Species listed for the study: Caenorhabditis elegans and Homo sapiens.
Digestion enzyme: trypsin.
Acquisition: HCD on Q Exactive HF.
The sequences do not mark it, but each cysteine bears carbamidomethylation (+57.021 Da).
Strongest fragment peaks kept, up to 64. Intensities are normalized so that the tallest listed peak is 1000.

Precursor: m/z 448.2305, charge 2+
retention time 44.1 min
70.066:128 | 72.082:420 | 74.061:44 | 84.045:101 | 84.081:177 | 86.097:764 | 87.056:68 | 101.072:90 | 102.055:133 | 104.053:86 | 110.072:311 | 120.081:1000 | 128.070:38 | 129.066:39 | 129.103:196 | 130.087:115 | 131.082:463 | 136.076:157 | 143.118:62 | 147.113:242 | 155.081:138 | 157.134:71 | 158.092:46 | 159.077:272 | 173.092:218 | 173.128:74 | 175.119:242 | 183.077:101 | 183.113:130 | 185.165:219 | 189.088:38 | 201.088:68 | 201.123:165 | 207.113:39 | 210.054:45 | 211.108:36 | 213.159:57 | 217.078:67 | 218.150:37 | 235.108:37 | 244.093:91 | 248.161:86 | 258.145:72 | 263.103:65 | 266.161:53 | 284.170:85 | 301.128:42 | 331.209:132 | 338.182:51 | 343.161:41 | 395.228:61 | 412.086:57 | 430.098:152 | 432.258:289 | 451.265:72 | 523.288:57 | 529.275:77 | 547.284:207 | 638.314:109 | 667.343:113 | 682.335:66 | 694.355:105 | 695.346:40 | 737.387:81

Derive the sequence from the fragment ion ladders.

The uncharged mass of the precursor at m/z 448.2305 (2+) is 894.446 Da.

y series, read from the C-terminus, starting from water plus a proton (19.018):
y1 147.113: +128.095 = K
y2 248.161: +101.048 = T
y3 395.228: +147.067 = F
y4 523.288: +128.060 = Q
y5 638.314: +115.026 = D
y6 737.387: +99.073 = V
Step from the last y ion to MH+: 158.07 = a gap that could be A + S, or G + T

b series read N-terminus first; origin at a proton (1.007):
b2 159.077: +158.070 = a gap that could be A + S, or G + T
b3 258.145: +99.068 = V

Partial sequence: (158.070 Da)VDQFTK.

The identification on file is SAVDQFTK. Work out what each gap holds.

158.070 = SA (calculated 158.069)
Total: 894.445 Da calculated, 894.446 Da from the precursor.

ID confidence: 99%
Marked peaks: 147.113 (y1) | 248.161 (y2) | 395.228 (y3) | 523.288 (y4) | 638.314 (y5) | 737.387 (y6) | 159.077 (b2) | 258.145 (b3) | 129.103 (y1-H2O) | 130.087 (y1-NH3) | 131.082 (a2) | 343.161 (internal VDQ) | 72.082 (imm. V) | 74.061 (imm. T) | 84.045 (imm. Q-NH3) | 84.081 (imm. K-NH3) | 101.072 (imm. Q) | 120.081 (imm. F)